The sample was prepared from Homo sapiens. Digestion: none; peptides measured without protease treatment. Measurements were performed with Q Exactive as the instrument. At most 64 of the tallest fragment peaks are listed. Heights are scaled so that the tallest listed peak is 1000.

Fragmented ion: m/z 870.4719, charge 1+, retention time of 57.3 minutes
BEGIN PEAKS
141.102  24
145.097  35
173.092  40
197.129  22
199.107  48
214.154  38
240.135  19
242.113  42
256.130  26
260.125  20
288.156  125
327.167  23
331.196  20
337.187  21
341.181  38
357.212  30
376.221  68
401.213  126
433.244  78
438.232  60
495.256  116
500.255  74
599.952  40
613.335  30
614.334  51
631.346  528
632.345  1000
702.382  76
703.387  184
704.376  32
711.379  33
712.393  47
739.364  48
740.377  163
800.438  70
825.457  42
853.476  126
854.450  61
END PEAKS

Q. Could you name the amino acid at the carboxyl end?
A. L/I (leucine or isoleucine).

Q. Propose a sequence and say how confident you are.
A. APAPTGPFL - secure

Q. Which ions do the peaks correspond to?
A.
141.102 a2+
240.135 b3+
256.130 int. PTG
327.167 int. APTG
337.187 b4+
376.221 y3+
433.244 y4+
438.232 b5+
495.256 b6+
613.335 y6-H2O+
631.346 y6+
702.382 y7+
711.379 a8+
739.364 b8+

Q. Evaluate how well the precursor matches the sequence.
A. The theoretical m/z is 870.4720, which gives an error of -0.1 ppm.

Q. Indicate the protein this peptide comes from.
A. Zinc finger protein 414 (ZNF414, Q96IQ9), residues 246 to 254.